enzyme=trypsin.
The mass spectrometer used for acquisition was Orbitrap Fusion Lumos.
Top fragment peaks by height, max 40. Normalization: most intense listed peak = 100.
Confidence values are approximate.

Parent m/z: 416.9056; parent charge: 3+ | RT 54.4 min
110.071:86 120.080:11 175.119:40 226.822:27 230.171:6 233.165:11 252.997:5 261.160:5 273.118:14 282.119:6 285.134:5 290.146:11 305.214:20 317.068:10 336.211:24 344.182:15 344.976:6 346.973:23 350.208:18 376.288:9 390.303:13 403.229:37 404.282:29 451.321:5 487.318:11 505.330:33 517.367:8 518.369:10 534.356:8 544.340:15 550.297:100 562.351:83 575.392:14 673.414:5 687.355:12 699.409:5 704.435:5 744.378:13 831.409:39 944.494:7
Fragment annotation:
110.071 → imm. H
120.080 → imm. F
175.119 → y1+
233.165 → int FL-CO
261.160 → int FL
273.118 → y2-NH3+
282.119 → int SGH
285.134 → int HF
290.146 → y2+
305.214 → whole tag
344.182 → y5++
350.208 → b4++
390.303 → a1+
403.229 → y3+
487.318 → b2-H2O+
505.330 → b2+
534.356 → a3+
544.340 → b3-H2O+
550.297 → y4+
562.351 → b3+
687.355 → y5+
699.409 → b4+
744.378 → y6+
831.409 → y7+
Call: (+304.21)-LSGHFLDR
How sure: confident
Mods: a TMTpro tag on the N-terminus; Chemical formula: C50[13C]7H90N14[15N]2O15; Precursor error: +0.2 ppm; Matched intensity: 76%; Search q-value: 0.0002; Observed mass: 1247.695 Da; Residues the ladder does not order: none